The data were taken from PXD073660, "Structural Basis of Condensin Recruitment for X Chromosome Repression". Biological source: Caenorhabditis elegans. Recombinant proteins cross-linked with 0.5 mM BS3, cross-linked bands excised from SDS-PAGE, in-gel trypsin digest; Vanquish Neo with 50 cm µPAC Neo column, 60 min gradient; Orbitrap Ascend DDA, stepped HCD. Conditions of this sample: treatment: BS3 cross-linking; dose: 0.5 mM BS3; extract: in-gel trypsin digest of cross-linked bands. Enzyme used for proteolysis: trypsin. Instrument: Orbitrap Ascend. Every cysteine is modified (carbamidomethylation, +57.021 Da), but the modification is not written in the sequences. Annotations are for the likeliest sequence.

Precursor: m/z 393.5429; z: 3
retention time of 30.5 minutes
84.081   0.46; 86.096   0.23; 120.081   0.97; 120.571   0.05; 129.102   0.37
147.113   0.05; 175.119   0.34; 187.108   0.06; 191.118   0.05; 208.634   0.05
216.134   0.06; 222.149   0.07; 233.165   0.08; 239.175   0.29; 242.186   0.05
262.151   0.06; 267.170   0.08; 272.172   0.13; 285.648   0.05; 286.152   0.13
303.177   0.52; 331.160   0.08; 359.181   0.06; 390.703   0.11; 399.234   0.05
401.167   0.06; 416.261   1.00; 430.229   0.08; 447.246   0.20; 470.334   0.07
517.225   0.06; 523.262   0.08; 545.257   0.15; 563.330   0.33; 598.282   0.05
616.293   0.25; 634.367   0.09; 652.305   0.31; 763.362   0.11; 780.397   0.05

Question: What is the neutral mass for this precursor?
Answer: 1177.607 Da, calculated as (m/z − 1.00728) × 3.

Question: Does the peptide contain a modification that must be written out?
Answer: No modification to report.

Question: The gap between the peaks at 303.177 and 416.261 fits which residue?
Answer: The gap is 113.084, which matches leucine or isoleucine (L/I), residue mass 113.084.

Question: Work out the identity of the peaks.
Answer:
- 175.119: y1+ +R
- 303.177: y2+ +Q
- 416.261: y3+ +L
- 208.634: y3++
- 563.330: y4+ +F
- 634.367: y5+ +A
- 216.134: b2+ +SK
- 331.160: b3+ +D
- 430.229: b4+ +V
- 545.257: b5+ +D
- 616.293: b6+ +A
- 763.362: b7+ +F
- 286.152: y2-NH3+
- 399.234: y3-NH3+
- 598.282: b6-H2O+
- 401.167: internal DVDA
- 84.081: Imm-K-NH3
- 86.096: Imm-L/I
- 120.081: Imm-F

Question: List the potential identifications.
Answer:
- SKDVDAFLQR (prob. 99%)

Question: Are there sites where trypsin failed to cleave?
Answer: Missed after K2; count 1.

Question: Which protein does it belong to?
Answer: Condensin complex subunit dpy-26 (dpy-26, G5EGE9), residues 205 to 214.

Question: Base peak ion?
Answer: You are looking at y3+ at m/z 416.261, which corresponds to the last 3 residues (LQR), charge 1+.

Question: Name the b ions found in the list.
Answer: b2, b3, b4, b5, b6 and b7.